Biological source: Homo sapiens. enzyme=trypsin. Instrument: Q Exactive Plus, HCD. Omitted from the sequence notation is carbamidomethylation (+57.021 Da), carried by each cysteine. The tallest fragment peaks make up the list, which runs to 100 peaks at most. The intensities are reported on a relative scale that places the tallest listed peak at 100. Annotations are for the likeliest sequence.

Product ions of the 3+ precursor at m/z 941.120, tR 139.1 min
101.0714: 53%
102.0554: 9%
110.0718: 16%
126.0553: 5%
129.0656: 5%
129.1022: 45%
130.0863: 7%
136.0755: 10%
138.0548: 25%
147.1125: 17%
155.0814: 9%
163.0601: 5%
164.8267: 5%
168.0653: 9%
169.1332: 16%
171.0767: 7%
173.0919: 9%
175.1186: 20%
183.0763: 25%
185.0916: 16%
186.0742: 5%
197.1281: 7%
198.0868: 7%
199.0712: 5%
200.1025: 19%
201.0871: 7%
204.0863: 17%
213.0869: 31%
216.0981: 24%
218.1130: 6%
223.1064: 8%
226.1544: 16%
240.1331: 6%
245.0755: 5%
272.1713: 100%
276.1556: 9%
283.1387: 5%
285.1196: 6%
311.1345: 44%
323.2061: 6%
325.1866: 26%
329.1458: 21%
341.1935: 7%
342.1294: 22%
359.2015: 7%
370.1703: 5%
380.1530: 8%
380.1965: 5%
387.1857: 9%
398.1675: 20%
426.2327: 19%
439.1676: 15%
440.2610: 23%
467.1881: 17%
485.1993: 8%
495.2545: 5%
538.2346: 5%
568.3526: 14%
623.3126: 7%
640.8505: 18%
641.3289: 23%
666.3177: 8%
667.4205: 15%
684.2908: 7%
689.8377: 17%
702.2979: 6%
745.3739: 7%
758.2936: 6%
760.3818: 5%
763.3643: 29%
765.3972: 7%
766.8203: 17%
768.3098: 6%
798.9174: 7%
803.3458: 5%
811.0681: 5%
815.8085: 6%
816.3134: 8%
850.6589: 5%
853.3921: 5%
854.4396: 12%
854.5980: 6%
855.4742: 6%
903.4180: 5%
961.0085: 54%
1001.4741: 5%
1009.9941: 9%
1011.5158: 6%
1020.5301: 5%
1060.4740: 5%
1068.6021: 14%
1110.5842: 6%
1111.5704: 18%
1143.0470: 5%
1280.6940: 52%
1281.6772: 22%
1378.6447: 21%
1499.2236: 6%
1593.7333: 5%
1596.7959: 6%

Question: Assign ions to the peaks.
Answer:
y(1) +R: 175.1186
y(2) +P: 272.1713
y(3) +S[Phospho]: 439.1676
y(4) +V: 538.2346
y(5) +K: 666.3177
y(6) +V: 765.3972
y(12): 1378.6447
y(12)²⁺: 689.8377
y(14) +SQ: 1593.7333
y(18)²⁺: 1009.9941
b(2) +EA: 201.0871
b(3) +Q: 329.1458
b(7): 702.2979
b(8) +T: 803.3458
y(3)-H3PO4: 341.1935
y(4)-H3PO4: 440.2610
y(5)-H3PO4: 568.3526
y(6)-H3PO4: 667.4205
y(10)-H3PO4: 1068.6021
y(12)-H3PO4: 1280.6940
y(12)-H3PO4²⁺: 640.8505
y(15)-H3PO4: 1596.7959
y(15)-H3PO4²⁺: 798.9174
y(16)-NH3²⁺: 903.4180
y(18)-H3PO4²⁺: 961.0085
y(18)-NH3²⁺: 1001.4741
y(19)-H3PO4²⁺: 1011.5158
b(2)-H2O: 183.0763
b(3)-H2O: 311.1345
b(4)-H2O: 398.1675
b(5)-H2O: 485.1993
b(7)-H2O: 684.2908
a(1): 102.0554
a(2): 173.0919
PV-CO internal: 169.1332
PD-CO internal: 185.0916
PV internal: 197.1281
QS-H2O internal: 198.0868
AQ internal: 200.1025
PD internal: 213.0869
QS internal: 216.0981
PVQ internal: 325.1866
TPVQ internal: 426.2327
imm Q: 101.0714

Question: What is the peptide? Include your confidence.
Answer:
- EAQSSQATPVQTSQPDSSNIVKVS[Phospho]PR (very strong)